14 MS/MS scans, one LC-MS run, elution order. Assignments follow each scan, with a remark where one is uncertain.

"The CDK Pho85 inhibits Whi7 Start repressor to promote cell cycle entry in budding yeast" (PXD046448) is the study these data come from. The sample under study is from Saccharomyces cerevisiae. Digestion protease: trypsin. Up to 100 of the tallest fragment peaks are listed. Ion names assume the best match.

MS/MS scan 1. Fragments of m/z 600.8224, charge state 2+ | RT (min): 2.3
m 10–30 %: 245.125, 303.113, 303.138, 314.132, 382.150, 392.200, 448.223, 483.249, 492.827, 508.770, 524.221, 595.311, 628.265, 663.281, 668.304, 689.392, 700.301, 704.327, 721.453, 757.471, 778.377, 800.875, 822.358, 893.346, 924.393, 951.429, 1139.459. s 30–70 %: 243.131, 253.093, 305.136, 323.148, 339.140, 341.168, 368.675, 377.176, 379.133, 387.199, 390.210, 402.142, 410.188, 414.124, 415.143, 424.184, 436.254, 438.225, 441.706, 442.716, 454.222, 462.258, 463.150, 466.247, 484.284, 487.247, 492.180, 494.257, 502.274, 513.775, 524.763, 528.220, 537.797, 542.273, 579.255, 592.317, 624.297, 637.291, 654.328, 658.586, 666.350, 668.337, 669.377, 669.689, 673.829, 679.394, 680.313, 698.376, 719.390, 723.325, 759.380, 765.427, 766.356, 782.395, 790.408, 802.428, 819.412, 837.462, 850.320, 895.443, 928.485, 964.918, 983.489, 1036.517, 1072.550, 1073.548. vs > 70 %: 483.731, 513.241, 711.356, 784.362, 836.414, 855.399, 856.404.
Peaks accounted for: 483.731 is b9-NH3 2+, 637.291 is b6, 983.489 is b9, 436.254 is y4, 765.427 is y7, 928.485 is y8, 1036.517 is b10-H2O, 483.249 is b9-H2O 2+
Ranking: {"KGSYSNKFAAK": "90%"}
Formula: C54H85N15O16
Protein match: Protein SRL3 (SRL3, P36167)
Species: Saccharomyces cerevisiae
Stretches of unproven order: K1-S3, S5-N6, F8-A9, A10-K11

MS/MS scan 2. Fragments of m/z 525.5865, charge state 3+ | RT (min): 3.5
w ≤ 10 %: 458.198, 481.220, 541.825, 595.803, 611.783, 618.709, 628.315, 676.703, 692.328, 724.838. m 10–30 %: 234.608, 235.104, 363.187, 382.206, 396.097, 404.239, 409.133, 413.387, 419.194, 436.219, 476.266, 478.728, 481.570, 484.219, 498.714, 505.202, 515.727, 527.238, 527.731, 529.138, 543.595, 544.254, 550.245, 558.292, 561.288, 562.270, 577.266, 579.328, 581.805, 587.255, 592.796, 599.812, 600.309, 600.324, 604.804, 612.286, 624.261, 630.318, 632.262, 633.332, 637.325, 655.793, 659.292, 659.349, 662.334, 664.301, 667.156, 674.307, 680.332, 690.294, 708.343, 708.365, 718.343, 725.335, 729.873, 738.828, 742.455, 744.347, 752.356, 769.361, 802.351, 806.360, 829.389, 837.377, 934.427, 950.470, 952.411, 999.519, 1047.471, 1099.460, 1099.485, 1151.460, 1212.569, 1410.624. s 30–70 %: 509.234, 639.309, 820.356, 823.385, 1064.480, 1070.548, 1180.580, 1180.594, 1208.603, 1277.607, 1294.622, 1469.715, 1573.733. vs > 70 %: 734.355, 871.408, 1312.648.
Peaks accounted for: 1312.648 is y11, 871.408 is y7, 734.355 is y6, 1294.622 is y11-H2O, 823.385 is b7-H2O, 1180.594 is y10-H2O, 1070.548 is y9, 509.234 is internal-HEEI, 1099.485 is b9, 235.104 is a2, 363.187 is y3, 1212.569 is b10, 1410.624 is b12-H2O, 664.301 is b11 2+, 505.202 is b4, 550.245 is b9 2+, 952.411 is b8-H2O, 999.519 is y8, 599.812 is y10 2+, 655.793 is b11-NH3 2+, 436.219 is y7 2+, 476.266 is y4
Ranking: {"DFNQAKHEEIDTK": "99%"}
Formula: C67H103N19O25
Stretches of unproven order: D1-F2, T12-K13

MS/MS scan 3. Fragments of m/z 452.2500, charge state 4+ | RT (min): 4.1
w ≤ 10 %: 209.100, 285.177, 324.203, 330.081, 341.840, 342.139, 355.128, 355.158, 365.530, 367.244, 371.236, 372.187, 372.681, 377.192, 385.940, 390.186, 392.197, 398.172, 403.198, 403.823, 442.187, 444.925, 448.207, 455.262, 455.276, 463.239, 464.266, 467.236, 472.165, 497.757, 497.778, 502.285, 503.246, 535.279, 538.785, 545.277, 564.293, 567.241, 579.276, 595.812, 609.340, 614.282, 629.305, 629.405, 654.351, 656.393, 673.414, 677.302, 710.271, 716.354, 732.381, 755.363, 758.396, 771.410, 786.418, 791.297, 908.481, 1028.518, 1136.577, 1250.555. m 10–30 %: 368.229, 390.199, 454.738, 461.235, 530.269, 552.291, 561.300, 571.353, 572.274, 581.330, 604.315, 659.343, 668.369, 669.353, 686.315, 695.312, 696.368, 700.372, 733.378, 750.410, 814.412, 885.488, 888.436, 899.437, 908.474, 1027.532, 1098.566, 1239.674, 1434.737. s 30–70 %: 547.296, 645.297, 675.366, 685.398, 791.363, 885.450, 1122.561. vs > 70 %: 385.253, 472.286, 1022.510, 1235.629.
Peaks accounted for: 385.253 is y3, 1022.510 is b9, 1235.629 is b11, 472.286 is y4, 685.398 is y6, 908.474 is b8, 454.738 is b8 2+, 571.353 is y5, 368.229 is y3-NH3, 561.300 is b10 2+, 659.343 is b12-NH3 2+, 668.369 is y6-NH3, 552.291 is b10-H2O 2+, 367.244 is y3-H2O, 455.262 is y4-NH3, 503.246 is b9-NH3 2+, 209.100 is b2
Ranking: {"HAKSNRVDNVNVSPLR": "90%"}
Formula: C75H128N28O24
Protein match: Protein SRL3 (SRL3, P36167)
Species: Saccharomyces cerevisiae
Stretches of unproven order: H1-A2, K3-D8, P14-R16

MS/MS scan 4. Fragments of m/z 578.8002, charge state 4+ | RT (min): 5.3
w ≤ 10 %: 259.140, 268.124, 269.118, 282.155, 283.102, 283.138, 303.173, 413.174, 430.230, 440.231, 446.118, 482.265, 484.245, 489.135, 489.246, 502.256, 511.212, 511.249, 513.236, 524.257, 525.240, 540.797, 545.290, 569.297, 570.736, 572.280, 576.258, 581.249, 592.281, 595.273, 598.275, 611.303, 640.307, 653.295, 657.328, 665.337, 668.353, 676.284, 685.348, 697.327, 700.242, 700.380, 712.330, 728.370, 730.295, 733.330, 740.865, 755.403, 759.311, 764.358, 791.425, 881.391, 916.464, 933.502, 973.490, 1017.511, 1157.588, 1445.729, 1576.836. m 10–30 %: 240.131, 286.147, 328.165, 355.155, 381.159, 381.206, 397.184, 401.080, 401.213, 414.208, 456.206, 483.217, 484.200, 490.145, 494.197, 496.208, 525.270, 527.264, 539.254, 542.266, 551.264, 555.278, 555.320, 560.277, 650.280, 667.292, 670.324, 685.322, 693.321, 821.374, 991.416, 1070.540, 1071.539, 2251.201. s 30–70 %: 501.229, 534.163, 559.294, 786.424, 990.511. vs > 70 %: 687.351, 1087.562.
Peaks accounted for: 1087.562 is y9, 687.351 is y5, 559.294 is y4, 501.229 is b4, 990.511 is y8, 786.424 is y6, 670.324 is y5-NH3, 542.266 is y4-NH3, 667.292 is b6-H2O, 484.200 is b4-NH3, 483.217 is b4-H2O, 414.208 is y3-NH3, 1071.539 is y9-NH3 M+1, 1070.540 is y9-NH3, 685.322 is b6, 286.147 is y2-NH3, 355.155 is b3-NH3, 973.490 is y8-NH3, 685.348 is y12-NH3 2+, 303.173 is y2, 916.464 is y7-NH3, 598.275 is b5, 581.249 is b5-NH3, 933.502 is y7
Ranking: {"NEKEPSLQGNKPGFVQQQQR": "99%"}
Formula: C98H158N32O33
Protein match: Transcriptional regulatory protein SIN3 (SIN3, P22579)
Species: Saccharomyces cerevisiae
Stretches of unproven order: N1-E4, L7-K11, Q19-R20

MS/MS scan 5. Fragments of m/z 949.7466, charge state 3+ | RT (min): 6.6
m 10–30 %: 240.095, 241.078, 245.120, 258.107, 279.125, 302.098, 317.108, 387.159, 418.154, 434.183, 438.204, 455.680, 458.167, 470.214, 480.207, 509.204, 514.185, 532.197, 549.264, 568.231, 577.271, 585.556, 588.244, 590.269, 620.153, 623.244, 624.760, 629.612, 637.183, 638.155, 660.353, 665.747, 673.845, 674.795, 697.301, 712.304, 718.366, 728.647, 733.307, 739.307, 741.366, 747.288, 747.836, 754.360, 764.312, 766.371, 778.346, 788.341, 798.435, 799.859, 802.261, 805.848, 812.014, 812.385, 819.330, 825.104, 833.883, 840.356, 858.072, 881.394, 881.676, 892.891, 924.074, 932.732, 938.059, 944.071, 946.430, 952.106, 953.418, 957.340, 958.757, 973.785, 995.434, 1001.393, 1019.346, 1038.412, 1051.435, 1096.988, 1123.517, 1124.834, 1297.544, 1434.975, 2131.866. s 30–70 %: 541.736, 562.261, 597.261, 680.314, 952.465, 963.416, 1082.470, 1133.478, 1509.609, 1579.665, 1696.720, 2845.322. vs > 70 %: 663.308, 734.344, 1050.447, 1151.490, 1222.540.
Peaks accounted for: 1050.447 is y10, 734.344 is y7, 1222.540 is y12, 1151.490 is y11, 663.308 is y6, 1696.720 is b15, 1133.478 is y11-H2O, 963.416 is y9, 680.314 is b5, 541.736 is b9 2+, 1509.609 is b13-NH3, 1082.470 is b9, 562.261 is y5, 597.261 is b10-NH3 2+, 258.107 is b2, 1297.544 is b11, 881.394 is b7, 240.095 is b2-H2O, 840.356 is b15-NH3 2+, 317.108 is internal-SND, 995.434 is b8, 944.071 is prec-NH3 3+, 241.078 is b2-NH3, 697.301 is b12-H2O 2+
Ranking: {"(+42.01)-SQVWHNSNSQSNDVATSNDATGSNER": "99%"}
Formula: C112H171N39O49
Protein match: Transcriptional regulatory protein SIN3 (SIN3, P22579)
Species: Saccharomyces cerevisiae
Stretches of unproven order: S1-Q2, V3-H5, N6-S7, Q10-S11, N12-V14, N18-D19, G22-R26

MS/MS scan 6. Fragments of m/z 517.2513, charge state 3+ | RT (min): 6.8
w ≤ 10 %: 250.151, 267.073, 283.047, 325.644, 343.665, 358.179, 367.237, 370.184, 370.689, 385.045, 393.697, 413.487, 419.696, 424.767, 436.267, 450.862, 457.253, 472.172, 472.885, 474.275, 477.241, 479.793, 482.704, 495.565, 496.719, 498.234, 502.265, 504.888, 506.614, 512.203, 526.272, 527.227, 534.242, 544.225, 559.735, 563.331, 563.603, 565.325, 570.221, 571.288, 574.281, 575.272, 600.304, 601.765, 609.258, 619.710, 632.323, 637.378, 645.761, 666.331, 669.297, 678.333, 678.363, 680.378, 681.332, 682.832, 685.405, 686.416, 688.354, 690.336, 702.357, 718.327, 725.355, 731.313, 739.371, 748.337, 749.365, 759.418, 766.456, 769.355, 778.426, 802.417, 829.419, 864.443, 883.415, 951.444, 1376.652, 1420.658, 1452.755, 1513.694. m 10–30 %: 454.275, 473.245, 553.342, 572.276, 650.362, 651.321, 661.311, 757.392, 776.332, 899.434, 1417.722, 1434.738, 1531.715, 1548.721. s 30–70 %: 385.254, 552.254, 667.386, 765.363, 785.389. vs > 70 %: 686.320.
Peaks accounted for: 686.320 is b6, 785.389 is b7, 765.363 is y6, 552.254 is y4, 667.386 is y6-H3PO4, 385.254 is y3, 899.434 is b8, 553.342 is y5-H3PO4, 651.321 is y5, 757.392 is a7, 572.276 is b5, 454.275 is y4-H3PO4, 748.337 is y6-NH3, 669.297 is b6-NH3, 534.242 is y4-H2O, 457.253 is b4, 358.179 is b3, 267.073 is internal-VS(+79.97), 343.665 is b6 2+, 864.443 is y7, 666.331 is y11-NH3 2+, 766.456 is y7-H3PO4
Ranking: {"SNRVDNVNVS(+79.97)PLR": "99%"}
Formula: C60H105N22O24P
Protein match: Protein SRL3 (SRL3, P36167)
Species: Saccharomyces cerevisiae
Stretches of unproven order: S1-R3, P11-R13

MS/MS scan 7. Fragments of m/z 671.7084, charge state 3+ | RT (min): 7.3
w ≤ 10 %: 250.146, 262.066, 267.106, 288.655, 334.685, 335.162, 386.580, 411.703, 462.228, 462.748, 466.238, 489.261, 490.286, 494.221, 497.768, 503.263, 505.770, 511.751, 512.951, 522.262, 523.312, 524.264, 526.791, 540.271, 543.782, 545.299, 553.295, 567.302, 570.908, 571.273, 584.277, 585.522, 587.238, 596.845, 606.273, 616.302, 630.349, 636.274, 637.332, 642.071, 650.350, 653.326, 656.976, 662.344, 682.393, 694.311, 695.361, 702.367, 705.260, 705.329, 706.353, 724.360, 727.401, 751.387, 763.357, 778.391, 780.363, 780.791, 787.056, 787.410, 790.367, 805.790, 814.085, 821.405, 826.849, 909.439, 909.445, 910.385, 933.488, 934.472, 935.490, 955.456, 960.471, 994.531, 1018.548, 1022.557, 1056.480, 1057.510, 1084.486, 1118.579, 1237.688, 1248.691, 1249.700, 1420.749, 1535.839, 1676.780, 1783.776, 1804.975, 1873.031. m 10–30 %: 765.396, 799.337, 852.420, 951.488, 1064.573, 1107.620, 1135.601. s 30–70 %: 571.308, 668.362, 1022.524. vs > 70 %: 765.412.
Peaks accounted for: 765.412 is y7, 668.362 is y6, 1022.524 is b9, 571.308 is y5, 1135.601 is b10, 852.420 is b7, 951.488 is b8, 1107.620 is a10, 724.360 is b6, 994.531 is a9, 706.353 is b6-H2O, 650.350 is y6-H2O, 1118.579 is b10-NH3, 334.685 is y6 2+, 1249.700 is b11 M+1, 1248.691 is b11, 267.106 is internal-EH, 553.295 is y5-H2O
Ranking: {"LSKEHEQVALIPPPPTEK": "90%"}
Formula: C91H149N23O28
Protein match: Protein SRL3 (SRL3, P36167)
Species: Saccharomyces cerevisiae
Stretches of unproven order: L1-E6, P14-K18

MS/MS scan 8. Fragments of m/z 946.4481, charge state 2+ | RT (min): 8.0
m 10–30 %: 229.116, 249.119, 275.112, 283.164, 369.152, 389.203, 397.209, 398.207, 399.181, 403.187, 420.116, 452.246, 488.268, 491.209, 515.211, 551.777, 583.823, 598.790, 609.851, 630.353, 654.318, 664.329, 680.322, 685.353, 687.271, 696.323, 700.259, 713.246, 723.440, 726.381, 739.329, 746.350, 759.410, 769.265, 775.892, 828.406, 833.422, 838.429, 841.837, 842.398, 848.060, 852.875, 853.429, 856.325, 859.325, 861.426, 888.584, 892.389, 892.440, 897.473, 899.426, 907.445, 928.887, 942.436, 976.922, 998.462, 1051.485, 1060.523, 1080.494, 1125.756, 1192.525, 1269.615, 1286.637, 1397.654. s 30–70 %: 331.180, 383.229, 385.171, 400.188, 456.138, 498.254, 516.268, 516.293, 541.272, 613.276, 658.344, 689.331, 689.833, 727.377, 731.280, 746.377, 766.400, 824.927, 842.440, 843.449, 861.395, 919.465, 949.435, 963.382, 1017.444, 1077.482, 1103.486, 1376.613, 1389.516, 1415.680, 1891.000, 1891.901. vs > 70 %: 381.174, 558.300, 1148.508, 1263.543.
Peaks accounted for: 1263.543 is y12, 1148.508 is y11, 558.300 is y5, 1376.613 is y13, 1077.482 is y10, 746.377 is y7, 498.254 is b5-H2O, 861.395 is y8, 516.268 is b5, 541.272 is y5-NH3, 229.116 is b2, 399.181 is b4-H2O, 488.268 is a5, 726.381 is b7-H2O
Ranking: {"IDTSVIDAESDSTPNTAR": "90%"}
Formula: C76H126N22O34
Protein match: Regulatory protein SWI6 (SWI6, P09959)
Species: Saccharomyces cerevisiae
Stretches of unproven order: I1-D2, T3-V5, E9-S10, S12-T13, P14-R18

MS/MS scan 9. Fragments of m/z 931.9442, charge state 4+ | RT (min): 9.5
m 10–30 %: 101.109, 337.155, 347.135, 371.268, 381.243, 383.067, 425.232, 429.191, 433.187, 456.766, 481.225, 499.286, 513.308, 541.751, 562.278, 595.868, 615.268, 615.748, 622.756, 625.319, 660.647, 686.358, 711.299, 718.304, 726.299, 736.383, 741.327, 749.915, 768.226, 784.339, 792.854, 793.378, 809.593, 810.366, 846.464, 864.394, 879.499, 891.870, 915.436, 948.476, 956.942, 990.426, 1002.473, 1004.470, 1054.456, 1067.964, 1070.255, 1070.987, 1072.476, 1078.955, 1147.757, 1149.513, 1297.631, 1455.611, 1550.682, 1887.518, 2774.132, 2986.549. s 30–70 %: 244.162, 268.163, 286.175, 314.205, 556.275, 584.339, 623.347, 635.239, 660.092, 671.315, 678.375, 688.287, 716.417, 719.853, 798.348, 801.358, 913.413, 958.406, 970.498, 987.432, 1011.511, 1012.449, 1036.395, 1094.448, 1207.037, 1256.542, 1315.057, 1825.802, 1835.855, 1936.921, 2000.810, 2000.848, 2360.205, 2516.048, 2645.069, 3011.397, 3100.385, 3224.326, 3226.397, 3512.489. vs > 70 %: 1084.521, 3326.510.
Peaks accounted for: 1084.521 is y9, 3326.510 is y29, 286.175 is b3, 244.162 is y2, 268.163 is b3-H2O, 719.853 is y12 2+, 381.243 is b4-H2O
Ranking: {"LATIVQDEESKVDMNTNSSSHPEKQEDEEPIPK": "60%"}

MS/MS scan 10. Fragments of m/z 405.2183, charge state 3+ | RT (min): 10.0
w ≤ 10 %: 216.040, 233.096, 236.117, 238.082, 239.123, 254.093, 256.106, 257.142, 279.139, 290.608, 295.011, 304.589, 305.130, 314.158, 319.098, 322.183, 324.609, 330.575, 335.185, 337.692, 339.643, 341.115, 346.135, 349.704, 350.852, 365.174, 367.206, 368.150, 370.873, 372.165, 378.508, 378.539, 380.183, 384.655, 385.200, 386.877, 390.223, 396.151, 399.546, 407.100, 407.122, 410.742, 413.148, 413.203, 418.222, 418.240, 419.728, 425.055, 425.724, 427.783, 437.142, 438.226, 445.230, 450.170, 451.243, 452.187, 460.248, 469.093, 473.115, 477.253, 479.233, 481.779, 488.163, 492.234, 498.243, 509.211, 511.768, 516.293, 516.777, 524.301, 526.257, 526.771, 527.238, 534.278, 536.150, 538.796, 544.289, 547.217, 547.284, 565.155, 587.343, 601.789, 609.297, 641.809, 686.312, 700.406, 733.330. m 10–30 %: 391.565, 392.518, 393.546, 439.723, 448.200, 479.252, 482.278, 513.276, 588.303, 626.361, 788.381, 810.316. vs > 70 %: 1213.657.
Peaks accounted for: 1213.657 is prec, 513.276 is y5, 439.723 is b8-NH3 2+, 626.361 is y6, 588.303 is b5, 481.779 is y9 2+, 534.278 is b10 2+, 399.546 is prec-NH3 3+, 367.206 is y10 3+, 419.728 is b7 2+, 257.142 is y5 2+
Ranking: {"NHKHALHGTAK": "90%"}
Formula: C52H84N20O14
Protein match: Large ribosomal subunit protein eL29 (RPL29, P05747)
Species: Saccharomyces cerevisiae
Stretches of unproven order: K3-A5, G8-A10

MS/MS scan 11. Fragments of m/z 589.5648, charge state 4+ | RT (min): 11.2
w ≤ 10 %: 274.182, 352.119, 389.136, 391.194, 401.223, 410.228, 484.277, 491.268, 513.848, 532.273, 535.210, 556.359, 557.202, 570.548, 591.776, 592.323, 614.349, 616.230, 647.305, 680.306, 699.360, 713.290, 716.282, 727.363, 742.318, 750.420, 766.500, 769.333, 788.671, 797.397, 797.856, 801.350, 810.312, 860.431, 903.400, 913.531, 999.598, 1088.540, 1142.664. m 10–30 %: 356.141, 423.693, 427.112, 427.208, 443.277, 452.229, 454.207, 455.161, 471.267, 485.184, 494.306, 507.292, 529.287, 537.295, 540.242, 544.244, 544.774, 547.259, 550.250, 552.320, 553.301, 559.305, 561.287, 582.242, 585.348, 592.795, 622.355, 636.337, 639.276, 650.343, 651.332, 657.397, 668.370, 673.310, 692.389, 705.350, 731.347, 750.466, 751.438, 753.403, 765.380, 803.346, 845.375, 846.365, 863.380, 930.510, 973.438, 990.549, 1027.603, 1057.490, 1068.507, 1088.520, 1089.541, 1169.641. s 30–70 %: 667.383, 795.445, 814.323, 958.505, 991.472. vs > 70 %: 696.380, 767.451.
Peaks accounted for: 767.451 is a8, 696.380 is b7, 795.445 is b8, 958.505 is b9, 991.472 is y8, 544.774 is y9 2+, 471.267 is b5, 582.242 is internal-PPEEE, 1088.520 is y9, 485.184 is internal-PEEE, 356.141 is internal-PEE, 930.510 is a9, 765.380 is y6, 529.287 is b10 2+, 507.292 is y4, 550.250 is internal-PPPEE, 636.337 is y5, 391.194 is internal-QVY, 616.230 is internal-PEEEM, 699.360 is y12 2+
Ranking: {"GSVRAPQVYVLPPPEEEMTKK": "99%"}
Formula: C105H171N27O32S
Stretches of unproven order: G1-A5, P6-Q7, L11-P12, P14-E15, M18-K21

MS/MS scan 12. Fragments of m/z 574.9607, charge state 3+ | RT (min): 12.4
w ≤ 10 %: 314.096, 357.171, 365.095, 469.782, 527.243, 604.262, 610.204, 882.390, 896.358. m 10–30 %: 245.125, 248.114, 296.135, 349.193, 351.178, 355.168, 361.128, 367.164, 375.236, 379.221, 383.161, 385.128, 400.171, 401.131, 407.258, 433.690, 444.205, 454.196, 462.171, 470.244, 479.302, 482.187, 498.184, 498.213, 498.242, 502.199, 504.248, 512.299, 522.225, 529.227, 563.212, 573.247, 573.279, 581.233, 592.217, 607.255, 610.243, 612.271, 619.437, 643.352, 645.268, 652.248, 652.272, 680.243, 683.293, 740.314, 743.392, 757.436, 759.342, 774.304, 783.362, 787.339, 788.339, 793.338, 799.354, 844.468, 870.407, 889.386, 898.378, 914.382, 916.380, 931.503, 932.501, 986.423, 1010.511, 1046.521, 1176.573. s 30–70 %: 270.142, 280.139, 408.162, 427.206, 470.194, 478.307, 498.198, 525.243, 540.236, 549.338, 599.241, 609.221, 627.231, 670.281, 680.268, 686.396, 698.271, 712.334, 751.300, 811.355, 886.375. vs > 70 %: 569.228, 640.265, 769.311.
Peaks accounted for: 549.338 is y5, 686.396 is y6, 478.307 is y4, 844.468 is y8, 407.258 is y3, 757.436 is y7, 1046.521 is y10, 379.221 is y7 2+, 931.503 is y9
Ranking: {"FLSSLEDSSAHAAFLK": "90%"}
Formula: C78H119N19O25
Protein match: Protein SRL3 (SRL3, P36167)
Species: Saccharomyces cerevisiae
Stretches of unproven order: F1-E6, F14-K16

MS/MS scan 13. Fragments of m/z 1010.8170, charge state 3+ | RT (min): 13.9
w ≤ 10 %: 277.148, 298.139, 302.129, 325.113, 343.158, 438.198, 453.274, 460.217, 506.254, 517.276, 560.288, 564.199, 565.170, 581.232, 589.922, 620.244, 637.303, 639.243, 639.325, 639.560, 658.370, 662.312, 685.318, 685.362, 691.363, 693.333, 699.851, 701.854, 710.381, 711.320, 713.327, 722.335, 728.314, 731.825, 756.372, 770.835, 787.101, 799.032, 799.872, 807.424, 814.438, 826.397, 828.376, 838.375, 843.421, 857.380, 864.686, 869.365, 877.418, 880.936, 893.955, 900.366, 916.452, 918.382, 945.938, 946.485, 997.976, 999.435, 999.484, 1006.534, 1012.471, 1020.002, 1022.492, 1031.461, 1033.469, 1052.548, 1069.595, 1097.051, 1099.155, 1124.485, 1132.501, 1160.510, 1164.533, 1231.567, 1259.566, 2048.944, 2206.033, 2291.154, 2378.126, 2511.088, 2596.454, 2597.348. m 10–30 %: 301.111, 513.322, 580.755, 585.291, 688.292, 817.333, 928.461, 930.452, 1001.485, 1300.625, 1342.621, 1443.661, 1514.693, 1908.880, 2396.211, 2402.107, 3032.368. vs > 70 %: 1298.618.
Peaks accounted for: 1298.618 is y12, 930.452 is y8, 1001.485 is y9, 1443.661 is b14-H2O, 1514.693 is b15-H2O, 301.111 is b3, 1342.621 is b13-H2O, 2396.211 is y23-H2O, 817.333 is b8, 688.292 is b7, 900.366 is b9-H2O, 918.382 is b9, 826.397 is y7-NH3, 843.421 is y7, 298.139 is internal-PAE, 1031.461 is b10, 1160.510 is b11
Ranking: {"ANDQSTAETIELSTATVPAEASPVEDEVR": "90%"}
Formula: C125H204N34O53
Protein match: General transcriptional corepressor CYC8 (CYC8, P14922)
Species: Saccharomyces cerevisiae
Stretches of unproven order: A1-D3, Q4-A7, L12-V17, P18-E20, P23-R29

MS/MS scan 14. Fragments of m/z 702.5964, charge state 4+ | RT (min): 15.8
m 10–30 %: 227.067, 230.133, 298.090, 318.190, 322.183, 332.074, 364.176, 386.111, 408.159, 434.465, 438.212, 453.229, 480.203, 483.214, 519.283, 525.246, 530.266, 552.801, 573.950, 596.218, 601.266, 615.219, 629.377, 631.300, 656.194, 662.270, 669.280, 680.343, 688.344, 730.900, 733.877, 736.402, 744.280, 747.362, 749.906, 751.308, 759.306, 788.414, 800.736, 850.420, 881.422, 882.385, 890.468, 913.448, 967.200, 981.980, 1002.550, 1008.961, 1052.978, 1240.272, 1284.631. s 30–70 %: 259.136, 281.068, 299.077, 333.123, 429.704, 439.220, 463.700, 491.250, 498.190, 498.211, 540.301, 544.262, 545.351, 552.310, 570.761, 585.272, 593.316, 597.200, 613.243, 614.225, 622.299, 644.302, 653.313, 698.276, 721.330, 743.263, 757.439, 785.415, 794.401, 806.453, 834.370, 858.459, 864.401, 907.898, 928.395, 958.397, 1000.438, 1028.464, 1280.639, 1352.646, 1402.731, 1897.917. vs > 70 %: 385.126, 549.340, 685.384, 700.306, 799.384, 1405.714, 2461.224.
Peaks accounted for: 385.126 is b3, 549.340 is y5, 757.439 is y7, 613.243 is b5, 498.211 is b4, 688.344 is y13 2+, 1052.978 is b19-NH3 2+, 480.203 is b4-H2O, 881.422 is b15 2+, 788.414 is y15 2+
Ranking: {"C(+57.02)HSLDESKKFLSSLEDSSAHAAFLK": "90%"}
Formula: C122H191N33O41S
Protein match: Protein SRL3 (SRL3, P36167)
Species: Saccharomyces cerevisiae
Stretches of unproven order: C1-S3, E6-F10, L11-S12, S13-E15, D16-S18, A19-H20, A21-K25